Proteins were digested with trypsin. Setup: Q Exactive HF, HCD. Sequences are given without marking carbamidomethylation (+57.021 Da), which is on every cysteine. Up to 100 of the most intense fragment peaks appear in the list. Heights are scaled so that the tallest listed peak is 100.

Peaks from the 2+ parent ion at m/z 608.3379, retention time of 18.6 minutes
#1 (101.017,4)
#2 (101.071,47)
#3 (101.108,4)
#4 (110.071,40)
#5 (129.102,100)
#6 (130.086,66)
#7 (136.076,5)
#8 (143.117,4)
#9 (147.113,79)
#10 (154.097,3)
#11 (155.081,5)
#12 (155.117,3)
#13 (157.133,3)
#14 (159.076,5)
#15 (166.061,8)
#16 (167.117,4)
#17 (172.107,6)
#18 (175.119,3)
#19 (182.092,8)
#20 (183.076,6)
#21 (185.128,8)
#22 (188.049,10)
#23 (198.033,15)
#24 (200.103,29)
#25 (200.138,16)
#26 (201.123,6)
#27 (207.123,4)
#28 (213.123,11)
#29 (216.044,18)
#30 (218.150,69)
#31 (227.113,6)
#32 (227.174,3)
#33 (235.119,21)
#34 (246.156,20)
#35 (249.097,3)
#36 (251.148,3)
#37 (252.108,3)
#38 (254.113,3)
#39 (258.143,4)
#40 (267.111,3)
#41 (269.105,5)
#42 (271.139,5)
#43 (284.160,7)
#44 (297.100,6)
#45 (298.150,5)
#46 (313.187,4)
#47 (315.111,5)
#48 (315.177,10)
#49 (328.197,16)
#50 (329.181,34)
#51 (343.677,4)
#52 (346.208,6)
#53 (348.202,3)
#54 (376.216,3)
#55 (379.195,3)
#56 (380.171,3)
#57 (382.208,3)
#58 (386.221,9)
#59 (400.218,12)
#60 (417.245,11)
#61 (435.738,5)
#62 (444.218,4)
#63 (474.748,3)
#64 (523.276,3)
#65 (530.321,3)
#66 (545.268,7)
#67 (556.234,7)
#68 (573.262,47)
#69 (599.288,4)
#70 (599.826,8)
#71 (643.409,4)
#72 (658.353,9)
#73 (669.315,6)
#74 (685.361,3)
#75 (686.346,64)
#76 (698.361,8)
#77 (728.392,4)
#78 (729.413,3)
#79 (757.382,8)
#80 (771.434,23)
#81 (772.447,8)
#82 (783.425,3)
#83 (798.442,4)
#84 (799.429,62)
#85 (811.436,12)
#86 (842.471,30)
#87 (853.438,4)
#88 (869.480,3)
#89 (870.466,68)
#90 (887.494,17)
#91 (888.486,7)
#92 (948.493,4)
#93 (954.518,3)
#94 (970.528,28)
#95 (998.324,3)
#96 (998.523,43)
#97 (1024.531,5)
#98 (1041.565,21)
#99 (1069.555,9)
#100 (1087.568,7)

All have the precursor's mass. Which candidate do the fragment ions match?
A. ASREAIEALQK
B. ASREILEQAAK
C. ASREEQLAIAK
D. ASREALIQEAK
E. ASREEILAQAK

Best fit: E

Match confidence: 99%
Assigned peaks:
101.071: imm(Q)
101.108: imm(K)
129.102: y1-H2O
130.086: y1-NH3
147.113: y1
157.133: internal LA-CO
159.076: b2
172.107: internal AQ-CO
185.128: internal LA
200.103: internal AQ
200.138: y2-H2O
201.123: y2-NH3
218.150: y2
227.174: internal IL
271.139: internal AQA
298.150: b3-NH3
313.187: internal LAQ
315.177: b3
328.197: y3-H2O
329.181: y3-NH3
343.677: b6++
346.208: y3
400.218: b7++
417.245: y4
435.738: b8++
444.218: b4
545.268: a5
556.234: b5-NH3
573.262: b5
599.826: prec-NH3++
643.409: y6
658.353: a6
669.315: b6-NH3
686.346: b6
771.434: a7
772.447: y7
799.429: b7
842.471: a8
853.438: b8-NH3
870.466: b8
970.528: a9
998.523: b9
1041.565: a10
1069.555: b10